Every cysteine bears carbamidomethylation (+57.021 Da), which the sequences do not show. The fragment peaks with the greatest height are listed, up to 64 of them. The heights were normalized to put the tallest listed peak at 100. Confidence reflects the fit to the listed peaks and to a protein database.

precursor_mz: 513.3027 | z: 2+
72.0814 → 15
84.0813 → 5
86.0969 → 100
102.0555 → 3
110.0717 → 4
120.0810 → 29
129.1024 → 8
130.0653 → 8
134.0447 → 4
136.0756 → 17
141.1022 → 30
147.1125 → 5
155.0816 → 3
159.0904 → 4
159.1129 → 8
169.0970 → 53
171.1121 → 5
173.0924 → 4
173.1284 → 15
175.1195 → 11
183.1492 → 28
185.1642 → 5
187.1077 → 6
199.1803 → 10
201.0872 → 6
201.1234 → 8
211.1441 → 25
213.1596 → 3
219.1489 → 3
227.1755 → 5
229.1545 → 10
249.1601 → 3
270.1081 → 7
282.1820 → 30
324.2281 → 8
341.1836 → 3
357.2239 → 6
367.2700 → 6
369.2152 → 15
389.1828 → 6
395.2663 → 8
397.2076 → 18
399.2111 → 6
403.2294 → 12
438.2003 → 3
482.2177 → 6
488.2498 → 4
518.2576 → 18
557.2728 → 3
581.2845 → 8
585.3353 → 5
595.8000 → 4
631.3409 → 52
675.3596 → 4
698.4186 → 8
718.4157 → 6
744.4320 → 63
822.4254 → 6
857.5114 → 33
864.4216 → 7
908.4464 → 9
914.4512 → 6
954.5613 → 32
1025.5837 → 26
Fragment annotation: 175.1195 [y_1 +R], 403.2294 [y_3 +LS[Formyl]], 518.2576 [y_4 +D], 631.3409 [y_5 +I], 744.4320 [y_6 +I], 857.5114 [y_7 +I], 954.5613 [y_8 +P], 169.0970 [b_2 +AP], 282.1820 [b_3 +I], 395.2663 [b_4 +I], 141.1022 [a_2], 367.2700 [a_4], 183.1492 [PI-CO internal], 199.1803 [II-CO internal], 211.1441 [PI internal], 227.1755 [II internal], 324.2281 [PII internal], 86.0969 [imm. L/I]
Best match: APIIIDLS[Formyl]R
P(correct): 0.90
Formula: C46H80N12O14
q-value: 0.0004
Neutral mass: 1024.591 Da
Residues the ladder does not order: L7-S8

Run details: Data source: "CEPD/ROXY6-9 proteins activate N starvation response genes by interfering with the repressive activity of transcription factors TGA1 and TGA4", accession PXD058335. The sample is from Arabidopsis thaliana. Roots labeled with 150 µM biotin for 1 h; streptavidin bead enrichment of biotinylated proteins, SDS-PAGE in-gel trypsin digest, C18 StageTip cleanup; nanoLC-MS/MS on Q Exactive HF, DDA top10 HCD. The sample: strain: Col-0; material: root; treatment: biotin 150 µM, 1 h; extract: streptavidin pull-down of biotinylated proteins. The proteins were cleaved with trypsin. Instrument: Q Exactive HF. Charge deconvolution was applied to those fragments whose charge was readable.